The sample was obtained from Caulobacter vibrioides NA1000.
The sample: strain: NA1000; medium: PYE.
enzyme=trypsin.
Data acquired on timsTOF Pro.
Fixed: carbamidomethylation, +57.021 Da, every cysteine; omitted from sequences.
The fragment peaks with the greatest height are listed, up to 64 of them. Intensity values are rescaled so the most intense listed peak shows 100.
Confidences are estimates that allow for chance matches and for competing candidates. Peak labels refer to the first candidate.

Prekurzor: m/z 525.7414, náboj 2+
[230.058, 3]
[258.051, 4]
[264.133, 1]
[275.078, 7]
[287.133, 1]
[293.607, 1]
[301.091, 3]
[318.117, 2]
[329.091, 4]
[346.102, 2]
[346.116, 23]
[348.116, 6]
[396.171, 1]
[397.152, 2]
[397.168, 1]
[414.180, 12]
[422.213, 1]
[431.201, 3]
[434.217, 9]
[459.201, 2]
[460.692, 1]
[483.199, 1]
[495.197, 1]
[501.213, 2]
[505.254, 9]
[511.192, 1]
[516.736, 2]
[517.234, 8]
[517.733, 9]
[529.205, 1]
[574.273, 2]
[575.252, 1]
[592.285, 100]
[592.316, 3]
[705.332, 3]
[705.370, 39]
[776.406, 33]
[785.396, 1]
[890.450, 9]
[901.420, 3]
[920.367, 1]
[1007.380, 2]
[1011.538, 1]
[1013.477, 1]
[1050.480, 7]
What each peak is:
434.217,y4
505.254,y5
592.285,y6
705.370,y7
776.406,y8
890.450,y9
275.078,b2
346.116,b3
459.201,b4
574.273,y6-H2O
258.051,b2-NH3
329.091,b3-NH3
529.205,b5-NH3
516.736,precursor-H2O^2+
517.234,precursor-NH3^2+
1050.480,precursor
287.133,int SAGA
517.733,precursor-NH3^2+ iso1
Rank 1: CNAISAGAMR
Confidence in the match: 99%
Modified residues: only the fixed ones | Elemental formula: C40H71N15O14S2 | Error: -6.1 ppm | Matched intensity: 82% | Bonds covered: 6 of 9 | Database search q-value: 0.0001 | Protein match: Enoyl-[acyl-carrier-protein] reductase [NADH] (fabI, A0A0H3CEH0) | Species: Caulobacter vibrioides | Precursor neutral mass: 1049.468 Da